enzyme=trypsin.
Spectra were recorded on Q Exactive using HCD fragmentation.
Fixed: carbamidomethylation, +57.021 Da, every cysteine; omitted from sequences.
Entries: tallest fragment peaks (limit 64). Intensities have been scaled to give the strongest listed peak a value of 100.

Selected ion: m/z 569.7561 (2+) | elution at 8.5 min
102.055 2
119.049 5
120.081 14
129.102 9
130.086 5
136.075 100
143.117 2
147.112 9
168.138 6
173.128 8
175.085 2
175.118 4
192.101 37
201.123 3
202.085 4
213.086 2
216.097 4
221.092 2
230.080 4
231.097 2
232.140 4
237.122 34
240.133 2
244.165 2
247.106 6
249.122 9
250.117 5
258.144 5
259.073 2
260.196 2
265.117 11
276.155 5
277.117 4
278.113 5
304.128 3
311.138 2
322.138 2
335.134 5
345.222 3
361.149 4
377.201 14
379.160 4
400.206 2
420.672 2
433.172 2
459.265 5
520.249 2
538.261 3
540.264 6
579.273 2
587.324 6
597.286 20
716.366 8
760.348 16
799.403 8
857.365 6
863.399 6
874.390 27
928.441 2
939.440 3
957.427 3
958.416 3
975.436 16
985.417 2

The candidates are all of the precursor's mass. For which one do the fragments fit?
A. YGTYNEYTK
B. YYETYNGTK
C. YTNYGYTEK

C, namely YTNYGYTEK.

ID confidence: very high, 99%
Explained peaks: imm E (102.06), y1-H2O (129.10), y1-NH3 (130.09), imm Y (136.08), y1 (147.11), int. TE-H2O (213.09), int. TN (216.10), int. YG (221.09), int. TE (231.10), a2 (237.12), b2-H2O (247.11), int. NY-CO (250.12), y2-H2O (258.14), b2 (265.12), y2 (276.16), int. NY (278.11), int. GYT-H2O (304.13), int. GYT (322.14), int. NYG (335.13), b3-H2O (361.15), y3 (377.20), b3 (379.16), y4 (540.26), y5-H2O (579.27), y5 (597.29), y6 (760.35), y7-NH3 (857.37), y7 (874.39), y8-H2O (957.43), y8-NH3 (958.42), y8 (975.44)